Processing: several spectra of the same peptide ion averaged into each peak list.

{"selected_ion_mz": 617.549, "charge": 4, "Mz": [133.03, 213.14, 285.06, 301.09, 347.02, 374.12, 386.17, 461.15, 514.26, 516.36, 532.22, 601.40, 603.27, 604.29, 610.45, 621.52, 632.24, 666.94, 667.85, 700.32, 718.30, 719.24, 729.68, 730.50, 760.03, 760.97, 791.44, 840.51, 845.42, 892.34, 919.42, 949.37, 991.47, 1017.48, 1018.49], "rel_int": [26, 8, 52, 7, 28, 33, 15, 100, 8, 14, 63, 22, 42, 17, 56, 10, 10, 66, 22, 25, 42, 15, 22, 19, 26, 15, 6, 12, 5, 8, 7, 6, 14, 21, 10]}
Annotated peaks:
y4	374.12
y5	461.15
y6	532.22
y7	603.27
y8	718.30
b2	285.06
b3	386.17
b8	991.47
b10^2	610.45
b11^2	666.94
b12^2	760.03
y6-18	514.26
y8-18	700.32
b10-18^2	601.40
y7 13C	604.29
y8 13C	719.24
What it could be: {"FHTLAFHHVELWC[Carbamidomethyl]ADAASAAGR": 0.99}
Modified residues: carbamidomethylation on C13 | Explained intensity: 70% | Backbone bonds with an ion: 11 of 21

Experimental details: Sample source (organism): Zea mays. Ions fragmented via HCD. MS2 resolution: low (0.5 m/z tolerance).